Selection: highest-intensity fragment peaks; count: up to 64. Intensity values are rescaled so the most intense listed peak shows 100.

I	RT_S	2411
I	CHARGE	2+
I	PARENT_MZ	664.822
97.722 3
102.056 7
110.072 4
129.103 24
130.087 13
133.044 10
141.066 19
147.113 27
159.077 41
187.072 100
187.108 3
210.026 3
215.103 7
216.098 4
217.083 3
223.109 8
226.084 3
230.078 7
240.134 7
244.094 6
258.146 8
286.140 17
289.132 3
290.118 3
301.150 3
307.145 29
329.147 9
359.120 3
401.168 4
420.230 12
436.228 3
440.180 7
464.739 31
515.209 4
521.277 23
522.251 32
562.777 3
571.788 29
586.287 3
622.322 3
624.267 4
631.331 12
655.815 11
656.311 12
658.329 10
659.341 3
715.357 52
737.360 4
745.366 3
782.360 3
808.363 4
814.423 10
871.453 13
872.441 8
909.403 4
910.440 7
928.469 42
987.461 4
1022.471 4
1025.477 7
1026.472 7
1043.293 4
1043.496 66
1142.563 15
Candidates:
  GEVDGGVGHTLC(+57.02)K: very strong, 99%
Bond coverage: 11 of 12
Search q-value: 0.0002
From protein: UspA domain-containing protein (NEMVEDRAFT_v1g197410, A7RI05)
Organism: Nematostella vectensis
Precursor neutral mass: 1327.629 Da
Peak annotations:
b2: 187.072
y10: 1043.496
y6: 715.357
y9: 928.469
a2: 159.077
y10(2+): 522.251
y9(2+): 464.739
y11(2+): 571.788
y2: 307.145
y1: 147.113
y1-H2O: 129.103
y4: 521.277
b3: 286.140
y11: 1142.563
y8: 871.453
y1-NH3: 130.087
precursor-NH3(2+): 656.311
y3: 420.230
precursor-H2O(2+): 655.815
y5: 658.329
y7: 814.423
Imm-C(cam): 133.044
int VDGG: 329.147
a3: 258.146
y10-NH3: 1026.472
b5-H2O: 440.180
int DGG: 230.078
y10-H2O: 1025.477
Imm-E: 102.056
int VD: 215.103
b6: 515.209
b4: 401.168
b10: 909.403
b9: 808.363
Imm-H: 110.072
y2-H2O: 289.132
y2-NH3: 290.118
int VD-CO: 187.108
y11-H2O(2+): 562.777
y8(2+): 436.228

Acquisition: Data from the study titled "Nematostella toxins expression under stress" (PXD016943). Material from Nematostella vectensis was analysed. Sample details: material: whole polyps (3 females pooled); strain: North Carolina population; treatment: control (20 °C, normal conditions). enzyme=trypsin. The mass spectrometer used was Q Exactive, with HCD as the fragmentation method.